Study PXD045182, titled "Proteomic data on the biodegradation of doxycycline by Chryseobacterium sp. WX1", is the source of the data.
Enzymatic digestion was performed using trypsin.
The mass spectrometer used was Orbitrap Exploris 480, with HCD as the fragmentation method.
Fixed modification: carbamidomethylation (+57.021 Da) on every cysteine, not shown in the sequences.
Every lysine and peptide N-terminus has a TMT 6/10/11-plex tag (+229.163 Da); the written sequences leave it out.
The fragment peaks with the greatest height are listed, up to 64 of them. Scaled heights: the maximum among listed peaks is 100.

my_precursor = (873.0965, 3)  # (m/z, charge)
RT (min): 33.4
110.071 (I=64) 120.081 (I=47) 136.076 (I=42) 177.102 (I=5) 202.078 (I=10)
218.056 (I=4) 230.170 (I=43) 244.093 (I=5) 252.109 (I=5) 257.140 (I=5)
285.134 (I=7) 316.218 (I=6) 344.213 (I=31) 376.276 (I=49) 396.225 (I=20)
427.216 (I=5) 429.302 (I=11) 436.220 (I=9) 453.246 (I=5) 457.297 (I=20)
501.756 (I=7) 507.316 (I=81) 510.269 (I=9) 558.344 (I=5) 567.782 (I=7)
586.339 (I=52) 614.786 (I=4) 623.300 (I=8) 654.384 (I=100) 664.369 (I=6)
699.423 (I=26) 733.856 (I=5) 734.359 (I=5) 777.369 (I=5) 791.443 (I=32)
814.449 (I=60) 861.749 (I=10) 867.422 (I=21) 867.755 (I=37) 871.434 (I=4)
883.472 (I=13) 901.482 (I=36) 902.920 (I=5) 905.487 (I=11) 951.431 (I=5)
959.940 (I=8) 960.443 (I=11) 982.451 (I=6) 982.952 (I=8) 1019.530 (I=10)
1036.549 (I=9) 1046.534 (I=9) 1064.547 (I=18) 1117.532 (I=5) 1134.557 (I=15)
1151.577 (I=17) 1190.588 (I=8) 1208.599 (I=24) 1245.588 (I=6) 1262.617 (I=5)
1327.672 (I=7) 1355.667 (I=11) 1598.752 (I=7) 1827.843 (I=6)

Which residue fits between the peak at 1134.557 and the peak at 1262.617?
The difference is 128.060, which corresponds to glutamine (Q), residue mass 128.059.

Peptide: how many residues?
18 residues.

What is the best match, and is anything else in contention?
NIEIDSYSGFQDNNHFMK
Confidence in the match: very high, 99%

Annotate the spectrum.
ion	m/z
y1	376.276
y2	507.316
y3	654.384
y4	791.443
y4^2+	396.225
y5	905.487
y5^2+	453.246
y6	1019.530
y6^2+	510.269
y7	1134.557
y7^2+	567.782
y8	1262.617
y10^2+	733.856
y11^2+	777.369
y14^2+	959.940
b1	344.213
b2	457.297
b3	586.339
b4	699.423
b5	814.449
b6	901.482
b7	1064.547
b8	1151.577
b9	1208.599
b10	1355.667
b12	1598.752
b15^2+	982.451
y6-17^2+	501.756
y7-17	1117.532
y8-17	1245.588
y8-17^2+	623.300
b6-18	883.472
b7-18	1046.534
b9-18	1190.588
a1	316.218
a2	429.302
a3	558.344
a7	1036.549
a10	1327.672
parent-17^3+	867.422
internal QD	244.093
internal NH	252.109
internal HF-28	257.140
internal HF	285.134
immonium H	110.071
immonium F	120.081
immonium Y	136.076
whole tag	230.170
y10^2+ M+1	734.359
parent-17^3+ M+1	867.755
y14^2+ M+1	960.443
b15^2+ M+1	982.952

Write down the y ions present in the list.
y1, y2, y3, y4, y5, y6, y7, y8, y10, y11 and y14.